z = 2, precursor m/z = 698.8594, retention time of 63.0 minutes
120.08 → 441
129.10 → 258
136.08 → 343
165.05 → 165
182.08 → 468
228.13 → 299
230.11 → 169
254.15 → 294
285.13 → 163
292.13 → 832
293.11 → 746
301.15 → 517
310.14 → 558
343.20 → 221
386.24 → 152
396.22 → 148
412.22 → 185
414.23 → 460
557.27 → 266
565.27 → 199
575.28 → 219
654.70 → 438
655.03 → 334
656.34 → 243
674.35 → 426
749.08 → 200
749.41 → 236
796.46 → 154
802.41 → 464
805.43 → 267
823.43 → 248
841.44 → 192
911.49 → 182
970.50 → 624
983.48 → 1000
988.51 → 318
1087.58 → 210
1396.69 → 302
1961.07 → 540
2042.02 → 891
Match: LSAAAPAGTTFVQY
Assignment confidence: 90%
PTMs: none; Formula: C64H97N15O20; Theoretical neutral mass: 1395.7034 Da; Error: +0.6 ppm; Bonds covered: 6 of 13; Source protein: RNA-binding protein 38 (RBM38, Q9H0Z9)
Matched peaks: 120.08 -> immonium F; 136.08 -> immonium Y; 182.08 -> y_1; 228.13 -> VQ internal; 230.11 -> SAA internal; 254.15 -> b_3-H2O; 292.13 -> y_2-H2O; 293.11 -> y_2-NH3; 301.15 -> SAAA internal; 310.14 -> y_2; 343.20 -> b_4; 386.24 -> a_5; 396.22 -> b_5-H2O; 414.23 -> b_5; 575.28 -> PAGTTF internal; 823.43 -> b_10-H2O; 841.44 -> b_10; 970.50 -> b_11-H2O; 983.48 -> y_9; 988.51 -> b_11; 1087.58 -> b_12

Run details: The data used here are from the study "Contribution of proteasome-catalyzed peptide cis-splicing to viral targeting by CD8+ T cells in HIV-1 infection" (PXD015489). Sample source (organism): Homo sapiens. Sample conditions: strain: C8166; material: T cell line cells; treatment: uninfected; extract: HLA class I-bound peptides (W6/32 immunoprecipitation). Digestion enzyme: none used. The spectra were recorded on Orbitrap Fusion Lumos.